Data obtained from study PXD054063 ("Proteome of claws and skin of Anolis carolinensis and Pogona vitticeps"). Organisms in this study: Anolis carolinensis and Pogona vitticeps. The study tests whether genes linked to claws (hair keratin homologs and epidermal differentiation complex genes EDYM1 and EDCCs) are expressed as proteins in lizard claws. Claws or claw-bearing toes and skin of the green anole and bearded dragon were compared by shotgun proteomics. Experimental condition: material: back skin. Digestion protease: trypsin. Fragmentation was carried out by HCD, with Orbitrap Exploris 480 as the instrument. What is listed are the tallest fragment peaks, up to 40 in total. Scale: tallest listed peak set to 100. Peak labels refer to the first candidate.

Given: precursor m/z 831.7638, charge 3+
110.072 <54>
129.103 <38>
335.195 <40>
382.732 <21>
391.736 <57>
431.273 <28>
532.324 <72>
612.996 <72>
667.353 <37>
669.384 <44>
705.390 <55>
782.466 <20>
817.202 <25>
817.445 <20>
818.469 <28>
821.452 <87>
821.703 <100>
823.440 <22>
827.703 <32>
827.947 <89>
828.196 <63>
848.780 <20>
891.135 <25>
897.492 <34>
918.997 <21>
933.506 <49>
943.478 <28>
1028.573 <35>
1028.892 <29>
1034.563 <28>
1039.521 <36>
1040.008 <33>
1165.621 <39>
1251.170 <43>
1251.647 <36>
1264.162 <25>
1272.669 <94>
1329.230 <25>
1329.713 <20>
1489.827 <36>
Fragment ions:
m/z 705.390: y(6)+
m/z 818.469: y(7)+
m/z 933.506: y(8)+
m/z 943.478: b(9)+
m/z 1034.563: y(9)+
m/z 1039.521: b(10)-NH3+
Peptide call: IKEEGTGVELTGSGTTDITQTLSR
Probability correct: 60%
Precursor neutral mass: 2492.270 Da